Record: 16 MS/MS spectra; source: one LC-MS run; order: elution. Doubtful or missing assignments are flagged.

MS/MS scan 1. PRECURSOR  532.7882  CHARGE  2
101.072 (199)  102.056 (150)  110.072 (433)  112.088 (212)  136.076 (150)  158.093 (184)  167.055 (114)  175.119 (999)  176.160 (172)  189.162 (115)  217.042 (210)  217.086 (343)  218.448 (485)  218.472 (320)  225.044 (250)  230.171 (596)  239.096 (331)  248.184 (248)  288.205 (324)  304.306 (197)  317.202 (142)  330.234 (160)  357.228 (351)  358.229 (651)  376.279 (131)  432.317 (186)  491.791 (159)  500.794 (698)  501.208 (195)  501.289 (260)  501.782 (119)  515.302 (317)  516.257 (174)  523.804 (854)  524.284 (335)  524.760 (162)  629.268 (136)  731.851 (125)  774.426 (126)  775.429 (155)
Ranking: no confident match
Measured neutral mass: 1063.562 Da

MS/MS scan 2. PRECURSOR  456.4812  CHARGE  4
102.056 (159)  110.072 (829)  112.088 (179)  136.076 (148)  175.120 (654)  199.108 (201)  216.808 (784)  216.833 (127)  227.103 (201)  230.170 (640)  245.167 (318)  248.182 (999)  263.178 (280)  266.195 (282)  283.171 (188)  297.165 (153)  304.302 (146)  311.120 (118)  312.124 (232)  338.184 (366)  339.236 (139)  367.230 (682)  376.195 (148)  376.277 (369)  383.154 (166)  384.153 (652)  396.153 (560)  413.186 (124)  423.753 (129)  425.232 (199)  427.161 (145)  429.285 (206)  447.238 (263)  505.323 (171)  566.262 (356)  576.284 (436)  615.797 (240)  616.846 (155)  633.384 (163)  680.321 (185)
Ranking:
- [TMT6plex]-HPEVSGQRPDDSNR (leaning, 80%)
Measured neutral mass: 1821.896 Da
Peaks accounted for: 102.056 immonium E, 110.072 immonium H, 112.088 immonium R-NH3, 175.120 y1, 230.170 whole tag, 297.165 b3^2, 339.236 a1, 367.230 b1, 376.195 y3, 566.262 y10^2, 615.797 y11^2, 680.321 y12^2

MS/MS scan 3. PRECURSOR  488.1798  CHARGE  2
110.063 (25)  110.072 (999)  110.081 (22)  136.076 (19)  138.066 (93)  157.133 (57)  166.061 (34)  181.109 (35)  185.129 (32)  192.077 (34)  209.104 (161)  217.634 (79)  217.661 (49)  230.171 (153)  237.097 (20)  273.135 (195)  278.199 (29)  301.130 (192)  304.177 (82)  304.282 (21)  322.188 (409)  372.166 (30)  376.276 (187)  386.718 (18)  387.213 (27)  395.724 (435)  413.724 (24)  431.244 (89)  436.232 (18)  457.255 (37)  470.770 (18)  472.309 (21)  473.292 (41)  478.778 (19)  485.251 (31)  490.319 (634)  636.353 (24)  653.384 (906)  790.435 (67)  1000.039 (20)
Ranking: no confident match
Measured neutral mass: 974.345 Da

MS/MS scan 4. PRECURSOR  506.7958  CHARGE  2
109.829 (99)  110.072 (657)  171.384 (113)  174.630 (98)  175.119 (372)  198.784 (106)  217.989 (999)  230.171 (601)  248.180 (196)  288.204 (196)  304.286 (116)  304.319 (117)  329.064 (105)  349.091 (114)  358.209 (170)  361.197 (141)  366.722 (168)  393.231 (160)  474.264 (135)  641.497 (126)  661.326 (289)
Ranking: not identified
Measured neutral mass: 1011.577 Da

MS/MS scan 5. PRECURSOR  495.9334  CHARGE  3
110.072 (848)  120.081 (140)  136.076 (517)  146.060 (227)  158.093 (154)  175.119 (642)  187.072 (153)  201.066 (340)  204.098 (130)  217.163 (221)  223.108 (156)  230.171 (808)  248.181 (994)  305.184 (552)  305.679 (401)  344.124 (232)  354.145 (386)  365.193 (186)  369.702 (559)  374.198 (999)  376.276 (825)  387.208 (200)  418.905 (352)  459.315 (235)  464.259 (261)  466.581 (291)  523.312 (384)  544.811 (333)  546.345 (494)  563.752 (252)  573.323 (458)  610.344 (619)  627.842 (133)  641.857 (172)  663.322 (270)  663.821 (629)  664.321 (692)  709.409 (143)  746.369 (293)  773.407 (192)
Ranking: unassigned
Measured neutral mass: 1484.778 Da

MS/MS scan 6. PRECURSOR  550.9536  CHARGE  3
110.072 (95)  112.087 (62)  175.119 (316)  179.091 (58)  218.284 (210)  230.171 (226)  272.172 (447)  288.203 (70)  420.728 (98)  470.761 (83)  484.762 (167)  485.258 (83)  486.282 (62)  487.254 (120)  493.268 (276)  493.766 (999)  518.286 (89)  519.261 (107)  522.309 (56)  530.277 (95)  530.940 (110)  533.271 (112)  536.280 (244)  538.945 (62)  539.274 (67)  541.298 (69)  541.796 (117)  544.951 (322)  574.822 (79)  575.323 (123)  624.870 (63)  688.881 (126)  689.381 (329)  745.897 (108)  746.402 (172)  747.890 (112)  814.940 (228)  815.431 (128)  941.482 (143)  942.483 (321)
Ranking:
- [TMT6plex]-GLVYDYMYELR (doubtful, 30%)
- [TMT6plex]-MGNTSSERAALER (doubtful, 20%)
More than one peptide fits the precursor and some of the fragments.
Measured neutral mass: 1649.839 Da
Peaks accounted for for the leading candidate: 112.087 immonium R-NH3, 175.119 y1, 230.171 whole tag, 288.203 y2, 544.951 parent-H2O^3

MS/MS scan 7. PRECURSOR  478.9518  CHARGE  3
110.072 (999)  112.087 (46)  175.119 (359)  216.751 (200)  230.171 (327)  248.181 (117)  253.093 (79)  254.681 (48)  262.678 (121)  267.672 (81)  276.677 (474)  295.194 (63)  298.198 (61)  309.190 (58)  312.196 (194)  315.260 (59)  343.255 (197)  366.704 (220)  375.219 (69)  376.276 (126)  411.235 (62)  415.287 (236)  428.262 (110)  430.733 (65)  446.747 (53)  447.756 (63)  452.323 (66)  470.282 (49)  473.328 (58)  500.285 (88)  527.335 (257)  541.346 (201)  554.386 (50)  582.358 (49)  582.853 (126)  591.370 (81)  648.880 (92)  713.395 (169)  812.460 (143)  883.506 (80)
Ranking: unknown
Measured neutral mass: 1433.834 Da

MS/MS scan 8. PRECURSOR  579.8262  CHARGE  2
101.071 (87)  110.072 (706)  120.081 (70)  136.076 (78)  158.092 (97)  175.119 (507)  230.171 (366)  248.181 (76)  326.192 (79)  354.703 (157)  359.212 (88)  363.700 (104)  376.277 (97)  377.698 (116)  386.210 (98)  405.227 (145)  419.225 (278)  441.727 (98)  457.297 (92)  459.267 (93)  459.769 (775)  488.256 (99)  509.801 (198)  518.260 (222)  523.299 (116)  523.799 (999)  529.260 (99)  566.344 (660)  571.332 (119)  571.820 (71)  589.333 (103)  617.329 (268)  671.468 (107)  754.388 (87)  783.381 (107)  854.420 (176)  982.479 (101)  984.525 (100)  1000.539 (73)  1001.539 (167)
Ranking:
- [TMT6plex]-LNNLNADR (doubtful, 35%)
Measured neutral mass: 1157.638 Da
Peaks accounted for: 158.092 y1-NH3, 175.119 y1, 230.171 whole tag, 457.297 b2, 571.332 b3, 984.525 b7

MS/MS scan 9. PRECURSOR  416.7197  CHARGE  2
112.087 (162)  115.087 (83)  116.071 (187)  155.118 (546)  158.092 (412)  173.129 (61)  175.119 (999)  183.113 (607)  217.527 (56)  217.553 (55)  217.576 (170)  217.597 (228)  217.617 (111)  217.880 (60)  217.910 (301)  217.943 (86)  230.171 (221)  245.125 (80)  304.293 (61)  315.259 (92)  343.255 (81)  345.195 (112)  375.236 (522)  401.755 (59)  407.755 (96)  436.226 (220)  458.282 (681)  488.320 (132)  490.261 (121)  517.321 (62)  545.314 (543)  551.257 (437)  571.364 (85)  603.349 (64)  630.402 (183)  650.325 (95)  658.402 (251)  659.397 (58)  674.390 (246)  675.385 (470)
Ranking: no peptide assigned
Measured neutral mass: 831.425 Da

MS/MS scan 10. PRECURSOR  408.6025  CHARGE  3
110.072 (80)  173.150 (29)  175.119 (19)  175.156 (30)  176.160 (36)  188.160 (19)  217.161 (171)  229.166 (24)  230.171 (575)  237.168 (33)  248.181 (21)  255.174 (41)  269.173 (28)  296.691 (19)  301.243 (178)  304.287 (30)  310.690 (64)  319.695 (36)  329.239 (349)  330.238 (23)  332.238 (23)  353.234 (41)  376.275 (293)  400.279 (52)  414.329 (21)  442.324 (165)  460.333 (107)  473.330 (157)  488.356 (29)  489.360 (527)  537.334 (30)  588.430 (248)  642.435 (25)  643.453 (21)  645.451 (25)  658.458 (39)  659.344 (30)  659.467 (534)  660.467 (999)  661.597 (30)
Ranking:
- [TMT6plex]-GLHTLPK[TMT6plex] (tentative, 55%)
Measured neutral mass: 1222.786 Da
Peaks accounted for: 110.072 immonium H, 230.171 whole tag, 237.168 y2^2, 269.173 b3^2, 310.690 b4-H2O^2, 319.695 b4^2, 376.275 y1, 400.279 b2, 473.330 y2, 537.334 b3

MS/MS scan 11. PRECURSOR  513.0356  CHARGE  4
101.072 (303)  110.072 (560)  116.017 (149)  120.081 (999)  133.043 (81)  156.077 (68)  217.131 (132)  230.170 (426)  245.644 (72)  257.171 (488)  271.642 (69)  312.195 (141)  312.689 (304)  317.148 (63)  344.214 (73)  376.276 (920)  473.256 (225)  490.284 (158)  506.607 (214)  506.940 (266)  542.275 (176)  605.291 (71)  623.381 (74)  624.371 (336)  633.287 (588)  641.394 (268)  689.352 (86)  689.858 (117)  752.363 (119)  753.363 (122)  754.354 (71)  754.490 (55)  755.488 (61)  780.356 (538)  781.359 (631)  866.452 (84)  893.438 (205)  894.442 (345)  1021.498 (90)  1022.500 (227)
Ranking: unknown
Measured neutral mass: 2048.113 Da

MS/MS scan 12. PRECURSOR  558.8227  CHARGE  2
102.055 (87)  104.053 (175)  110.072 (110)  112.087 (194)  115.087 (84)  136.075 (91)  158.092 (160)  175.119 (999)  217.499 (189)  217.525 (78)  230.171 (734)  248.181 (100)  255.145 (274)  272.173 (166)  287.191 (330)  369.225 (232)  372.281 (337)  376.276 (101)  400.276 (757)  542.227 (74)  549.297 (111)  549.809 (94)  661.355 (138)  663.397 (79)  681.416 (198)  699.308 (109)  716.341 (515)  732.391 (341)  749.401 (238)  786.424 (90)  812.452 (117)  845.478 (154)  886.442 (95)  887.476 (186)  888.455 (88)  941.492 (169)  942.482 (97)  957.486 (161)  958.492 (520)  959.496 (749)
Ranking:
- [TMT6plex]-TC[Carbamidomethyl]VAAIPR (leaning, 80%)
Measured neutral mass: 1115.631 Da
Peaks accounted for: 112.087 immonium R-NH3, 158.092 y1-NH3, 175.119 y1, 230.171 whole tag, 255.145 y2-NH3, 272.173 y2, 661.355 b4, 732.391 b5, 786.424 y7, 845.478 b6

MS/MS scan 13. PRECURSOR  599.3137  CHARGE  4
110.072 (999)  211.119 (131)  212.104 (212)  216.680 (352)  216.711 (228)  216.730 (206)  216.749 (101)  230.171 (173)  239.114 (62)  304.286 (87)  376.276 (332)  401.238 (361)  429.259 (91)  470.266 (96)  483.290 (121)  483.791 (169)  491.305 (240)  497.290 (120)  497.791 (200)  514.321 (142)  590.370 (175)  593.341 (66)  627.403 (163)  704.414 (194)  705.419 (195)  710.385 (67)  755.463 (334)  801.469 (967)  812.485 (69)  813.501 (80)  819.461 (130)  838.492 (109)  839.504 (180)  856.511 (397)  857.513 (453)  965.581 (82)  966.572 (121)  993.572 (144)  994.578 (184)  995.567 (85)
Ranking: not identified
Measured neutral mass: 2393.226 Da

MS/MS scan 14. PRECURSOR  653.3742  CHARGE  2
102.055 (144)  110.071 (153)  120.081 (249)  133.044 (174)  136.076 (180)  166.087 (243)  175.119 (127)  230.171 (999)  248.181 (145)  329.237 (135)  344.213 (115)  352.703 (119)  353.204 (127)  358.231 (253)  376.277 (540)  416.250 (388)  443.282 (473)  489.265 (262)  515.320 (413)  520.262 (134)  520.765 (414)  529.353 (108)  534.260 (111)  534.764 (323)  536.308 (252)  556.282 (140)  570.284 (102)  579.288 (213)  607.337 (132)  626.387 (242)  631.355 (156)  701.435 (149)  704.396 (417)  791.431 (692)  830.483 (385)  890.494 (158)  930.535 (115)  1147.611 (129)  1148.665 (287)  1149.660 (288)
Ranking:
- [TMT6plex]-WVPC[Carbamidomethyl]SAK[TMT6plex] (doubtful, 25%)
Measured neutral mass: 1304.734 Da
Peaks accounted for: 133.044 immonium C(cam), 230.171 whole tag, 376.277 y1, 416.250 b1, 515.320 b2, 791.431 y5, 890.494 y6

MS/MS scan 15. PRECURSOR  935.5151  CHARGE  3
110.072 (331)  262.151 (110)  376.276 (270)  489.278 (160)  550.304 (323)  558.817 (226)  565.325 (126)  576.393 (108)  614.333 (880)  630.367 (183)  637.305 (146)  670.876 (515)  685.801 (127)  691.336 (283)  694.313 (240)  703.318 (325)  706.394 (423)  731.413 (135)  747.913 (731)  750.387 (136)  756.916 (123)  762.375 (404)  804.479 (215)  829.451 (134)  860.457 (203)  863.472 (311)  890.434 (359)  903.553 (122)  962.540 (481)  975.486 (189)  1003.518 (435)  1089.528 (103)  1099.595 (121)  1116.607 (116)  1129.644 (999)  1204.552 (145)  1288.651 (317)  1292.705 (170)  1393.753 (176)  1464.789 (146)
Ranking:
- [TMT6plex]-EYDLIVHQLATYPEVNNSIK[TMT6plex] (confident, 99%)
Measured neutral mass: 2803.523 Da
Order not fixed by the main ion series: E1-D3, P13-E14, S18-I19
Peaks accounted for: 110.072 immonium H, 376.276 y1, 550.304 b7^2, 565.325 y8^2, 576.393 y3, 614.333 b8^2, 637.305 b3, 670.876 b9^2, 706.394 b10^2, 747.913 b11-H2O^2, 750.387 b4, 756.916 b11^2, 804.479 y5, 829.451 b12-H2O^2, 863.472 b5, 903.553 y6, 962.540 b6, 1099.595 b7, 1129.644 y8, 1292.705 y9, 1393.753 y10, 1464.789 y11
Probable co-eluting peptide: [TMT6plex]-LASETEDNDNSLGDILQASDNLSR [z=3] - 262.151 y2, 489.278 y4, 630.367 b4, 691.336 y6, 731.413 b5, 762.375 y7, 860.457 b6, 890.434 y8, 975.486 b7, 1003.518 y9, 1089.528 b8, 1116.607 y10, 1204.552 b9, 1288.651 y12

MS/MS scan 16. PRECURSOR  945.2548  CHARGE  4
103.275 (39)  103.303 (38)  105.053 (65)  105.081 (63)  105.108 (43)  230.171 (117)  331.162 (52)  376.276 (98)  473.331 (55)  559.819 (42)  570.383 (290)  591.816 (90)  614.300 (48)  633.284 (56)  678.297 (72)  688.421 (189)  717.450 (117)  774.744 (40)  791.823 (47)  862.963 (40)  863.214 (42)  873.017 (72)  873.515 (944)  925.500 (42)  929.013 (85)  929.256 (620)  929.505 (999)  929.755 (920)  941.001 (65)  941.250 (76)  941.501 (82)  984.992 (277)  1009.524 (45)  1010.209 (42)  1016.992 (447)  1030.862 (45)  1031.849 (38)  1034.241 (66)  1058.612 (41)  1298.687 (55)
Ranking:
- [TMT6plex]-GEM[Oxidation]DK[TMT6plex]FPTFNFEDPK[TMT6plex]FEVLDK[TMT6plex]PQS (tentative, 60%)
Measured neutral mass: 3776.990 Da
Peaks accounted for: 230.171 whole tag, 331.162 y3, 591.816 b6^2, 614.300 b4-CH4SO, 678.297 b4, 688.421 y4, 873.515 y11^2, 929.256 parent-CH4SO^4, 929.505 parent-CH4SO^4 13C, 929.755 parent-CH4SO^4 13C2, 941.001 parent-NH3^4, 941.250 parent-NH3^4 13C, 941.501 parent-NH3^4 13C2, 1016.992 b13^2, 1030.862 b20^3, 1034.241 y20^3, 1298.687 y18^2

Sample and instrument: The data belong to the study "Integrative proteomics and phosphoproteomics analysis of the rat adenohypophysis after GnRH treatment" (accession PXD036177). Source species: Rattus norvegicus. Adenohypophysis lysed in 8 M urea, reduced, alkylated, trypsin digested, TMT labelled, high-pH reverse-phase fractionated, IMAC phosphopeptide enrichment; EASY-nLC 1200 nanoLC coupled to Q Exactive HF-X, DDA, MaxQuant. The sample: material: adenohypophysis; multiplexed conditions: negative control and GnRH (gonadorelin) treated. Proteins were subjected to digestion with trypsin. Frag. method: HCD.